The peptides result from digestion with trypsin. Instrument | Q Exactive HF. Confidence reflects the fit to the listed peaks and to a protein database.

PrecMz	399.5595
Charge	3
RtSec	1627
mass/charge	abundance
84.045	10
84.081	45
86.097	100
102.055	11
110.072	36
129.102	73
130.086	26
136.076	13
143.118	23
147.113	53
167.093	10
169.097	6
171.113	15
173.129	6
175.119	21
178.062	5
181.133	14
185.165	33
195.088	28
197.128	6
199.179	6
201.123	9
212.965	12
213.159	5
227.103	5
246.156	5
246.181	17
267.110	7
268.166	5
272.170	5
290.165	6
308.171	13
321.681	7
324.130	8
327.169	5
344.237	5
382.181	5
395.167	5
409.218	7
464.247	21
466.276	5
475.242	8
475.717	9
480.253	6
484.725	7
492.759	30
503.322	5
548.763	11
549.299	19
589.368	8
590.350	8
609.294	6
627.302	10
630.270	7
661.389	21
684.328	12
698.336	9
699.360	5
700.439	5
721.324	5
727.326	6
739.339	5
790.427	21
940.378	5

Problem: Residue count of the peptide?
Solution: 12 residues.

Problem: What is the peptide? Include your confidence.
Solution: VLGHEASGTVVK (confident, 99%)

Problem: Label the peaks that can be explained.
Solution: 147.113 is y(1); 246.181 is y(2); 173.129 is y(3)²⁺; 503.322 is y(5); 590.350 is y(6); 661.389 is y(7); 790.427 is y(8); 464.247 is y(9)²⁺; 492.759 is y(10)²⁺; 549.299 is y(11)²⁺; 213.159 is b(2); 129.102 is y(1)-H2O; 130.086 is y(1)-NH3; 185.165 is a(2); 143.118 is internal LG-CO; 167.093 is internal GH-CO; 171.113 is internal LG; 195.088 is internal GH; 201.123 is internal TV; 267.110 is internal HE; 308.171 is internal LGH; 324.130 is internal GHE; 395.167 is internal GHEA; 84.045 is imm. E-H2O; 84.081 is imm. K-NH3; 86.097 is imm. L/I; 102.055 is imm. E; 110.072 is imm. H

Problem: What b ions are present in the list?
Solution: b2.

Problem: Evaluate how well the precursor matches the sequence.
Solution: m/z (calc) = 399.5593; error = +0.5 ppm.

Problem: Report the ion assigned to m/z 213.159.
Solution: The peak at m/z 213.159 comes from b(2), that is, the first 2 residues (VL), charge 1+.